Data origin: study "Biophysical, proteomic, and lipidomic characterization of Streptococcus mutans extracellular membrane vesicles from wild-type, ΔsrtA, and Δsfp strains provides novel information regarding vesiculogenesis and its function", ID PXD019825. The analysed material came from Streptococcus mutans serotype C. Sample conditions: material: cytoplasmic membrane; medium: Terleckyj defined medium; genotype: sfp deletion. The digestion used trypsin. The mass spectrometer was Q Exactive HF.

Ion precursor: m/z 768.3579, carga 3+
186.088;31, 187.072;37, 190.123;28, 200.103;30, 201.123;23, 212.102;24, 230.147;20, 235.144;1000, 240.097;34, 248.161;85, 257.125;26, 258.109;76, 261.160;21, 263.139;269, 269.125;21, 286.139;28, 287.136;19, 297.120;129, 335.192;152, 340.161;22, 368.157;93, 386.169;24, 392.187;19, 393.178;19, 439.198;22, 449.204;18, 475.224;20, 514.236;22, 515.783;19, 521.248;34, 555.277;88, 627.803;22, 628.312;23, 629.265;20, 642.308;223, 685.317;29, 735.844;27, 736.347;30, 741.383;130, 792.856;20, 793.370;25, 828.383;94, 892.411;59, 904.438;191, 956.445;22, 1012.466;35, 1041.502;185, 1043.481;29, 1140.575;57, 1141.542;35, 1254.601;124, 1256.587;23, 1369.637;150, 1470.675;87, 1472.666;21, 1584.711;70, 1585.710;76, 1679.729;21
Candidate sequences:
1) YVEGAGAANTN(+0.98)NVHYVSGYSTK (confidence 90%)
2) YVEGAGAANTNN(+0.98)VHYVSGYSTK (confidence 5%)
Chemical formula: C100H147N27O36
Calculated monoisotopic mass: 2302.0502 Da
Precursor error: +0.7 ppm
Bonds covered: 17 of 21
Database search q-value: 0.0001
From protein: ABC transporter substrate-binding protein (IGS65_000420, A0AAX1K2I9)
Position in protein: 272-293
Organism: Streptococcus mutans
Observed mass: 2302.052 Da
Assigned peaks, taking the likeliest candidate:
  235.14 a2
  263.14 b2
  642.31 y6
  904.44 y8
  1041.50 y9
  335.19 y3
  1369.64 y12
  741.38 y7
  1254.60 y11
  828.38 y15²⁺
  555.28 y5
  1470.68 y13
  248.16 y2
  258.11 internal EGA
  1585.71 y14 isotope
  1584.71 y14
  892.41 y17²⁺
  1140.58 y10
  187.07 internal EG
  1012.47 y20-NH3²⁺
  240.10 internal EGA-H2O
  521.25 y9²⁺
  186.09 internal AN
  200.10 internal AGA
  736.35 y13²⁺ isotope
  685.32 y12²⁺
  286.14 internal VEG
  735.84 y13²⁺
  257.13 internal AAN
  627.80 y11²⁺
  514.24 internal NVHY
  956.45 y19²⁺
  269.13 internal ANT-H2O
  230.15 y2-H2O
  792.86 y14²⁺
  287.14 internal ANT
  392.19 b3
  449.20 b4